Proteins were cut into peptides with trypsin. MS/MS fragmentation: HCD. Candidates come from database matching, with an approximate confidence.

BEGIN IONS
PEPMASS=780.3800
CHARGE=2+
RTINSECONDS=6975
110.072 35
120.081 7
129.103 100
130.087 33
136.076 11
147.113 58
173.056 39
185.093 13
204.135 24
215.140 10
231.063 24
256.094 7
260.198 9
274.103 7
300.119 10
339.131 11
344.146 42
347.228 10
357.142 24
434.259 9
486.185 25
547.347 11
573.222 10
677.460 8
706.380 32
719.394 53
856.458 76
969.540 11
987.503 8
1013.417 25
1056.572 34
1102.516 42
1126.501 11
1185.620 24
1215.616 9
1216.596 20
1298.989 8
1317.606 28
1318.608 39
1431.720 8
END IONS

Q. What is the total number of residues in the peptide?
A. The peptide is 14 residues long.

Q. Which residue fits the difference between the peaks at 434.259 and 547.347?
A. Measured gap 113.088 versus residue mass 113.084: a match to leucine or isoleucine (L/I).

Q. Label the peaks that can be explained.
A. y1 +K = 147.11, y2 +L = 260.20, y3 +S = 347.23, y4 +S = 434.26, y5 +I = 547.35, y7 +GD = 719.39, y8 +H = 856.46, y9 +L = 969.54, y10 +S = 1056.57, y11 +E = 1185.62, b1 +(carb)-E = 173.06, b2 +T = 274.10, b9 = 1013.42, b10 +I = 1126.50, y1-H2O = 129.10, y1-NH3 = 130.09, b2-H2O = 256.09, b3-H2O = 357.14, b4-H2O = 486.19, b5-H2O = 573.22, imm(H) = 110.07

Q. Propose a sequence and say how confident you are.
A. (carb)-ETTESLHGDISSLK
Reliability: confident

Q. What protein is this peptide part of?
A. Nuclear pore complex protein Nup214 (NUP214, P35658), residues 756 to 769.

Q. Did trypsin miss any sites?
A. Missed sites: 0.

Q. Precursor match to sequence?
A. Calculated m/z 780.3810 implies an error of -1.3 ppm.

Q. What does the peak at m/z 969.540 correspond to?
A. The signal at m/z 969.540 is annotated y9: the last 9 residues (LHGDISSLK), charge 1+.